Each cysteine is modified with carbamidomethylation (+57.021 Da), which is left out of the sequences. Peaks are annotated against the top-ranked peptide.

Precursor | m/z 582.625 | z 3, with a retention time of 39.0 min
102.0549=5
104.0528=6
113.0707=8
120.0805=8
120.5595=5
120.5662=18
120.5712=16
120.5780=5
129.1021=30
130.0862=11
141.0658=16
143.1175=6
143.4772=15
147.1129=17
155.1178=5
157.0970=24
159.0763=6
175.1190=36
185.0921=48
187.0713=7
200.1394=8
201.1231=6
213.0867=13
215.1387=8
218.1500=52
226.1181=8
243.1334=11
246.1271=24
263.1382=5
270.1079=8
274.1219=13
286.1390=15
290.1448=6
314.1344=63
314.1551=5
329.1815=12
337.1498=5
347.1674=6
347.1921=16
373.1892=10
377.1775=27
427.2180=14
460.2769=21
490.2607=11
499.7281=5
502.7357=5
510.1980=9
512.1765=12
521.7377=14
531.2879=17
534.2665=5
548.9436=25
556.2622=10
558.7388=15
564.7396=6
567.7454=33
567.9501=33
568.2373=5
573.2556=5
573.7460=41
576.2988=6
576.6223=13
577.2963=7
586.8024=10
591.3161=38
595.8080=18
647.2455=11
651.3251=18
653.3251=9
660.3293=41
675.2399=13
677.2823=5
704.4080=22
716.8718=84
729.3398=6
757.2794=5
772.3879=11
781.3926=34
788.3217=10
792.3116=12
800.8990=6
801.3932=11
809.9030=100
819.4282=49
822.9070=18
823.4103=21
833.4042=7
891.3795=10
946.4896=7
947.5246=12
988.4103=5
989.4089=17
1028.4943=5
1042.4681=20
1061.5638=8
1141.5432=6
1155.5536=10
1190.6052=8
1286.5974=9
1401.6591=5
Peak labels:
147.1129 → y1 +K
218.1500 → y2 +A
347.1921 → y3 +E
460.2769 → y4 +L
591.3161 → y5 +M
704.4080 → y6 +I
819.4282 → y7 +D
947.5246 → y8 +K
1061.5638 → y9 +N
531.2879 → y9(2+)
1190.6052 → y10 +E
595.8080 → y10(2+)
660.3293 → y11(2+) +E
716.8718 → y12(2+) +L
781.3926 → y13(2+) +E
809.9030 → y14(2+) +G
185.0921 → b2 +[Delta:H(2)C(2)]-TG
314.1344 → b3 +E
427.2180 → b4 +L
556.2622 → b5 +E
1042.4681 → b9
521.7377 → b9(2+)
1155.5536 → b10 +I
1286.5974 → b11 +M
129.1021 → y1-H2O
130.0862 → y1-NH3
200.1394 → y2-H2O
201.1231 → y2-NH3
329.1815 → y3-H2O
586.8024 → y10-H2O(2+)
651.3251 → y11-H2O(2+)
772.3879 → y13-H2O(2+)
800.8990 → y14-H2O(2+)
801.3932 → y14-NH3(2+)
157.0970 → a2
286.1390 → a3
576.6223 → prec-H2O(3+)
159.0763 → int GE-CO
187.0713 → int GE
215.1387 → int EL-CO
243.1334 → int EL
102.0549 → immonium E
104.0528 → immonium M
Call: [Delta:H(2)C(2)]-TGELEENKDIMLEAK
ID confidence: 0.70

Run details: The sample was taken from Caenorhabditis elegans. Recorded for this sample: treatment: BS3 cross-linking; dose: 0.5 mM BS3; extract: in-gel trypsin digest of cross-linked bands. The protease used was trypsin. Instrument for these spectra: Orbitrap Ascend.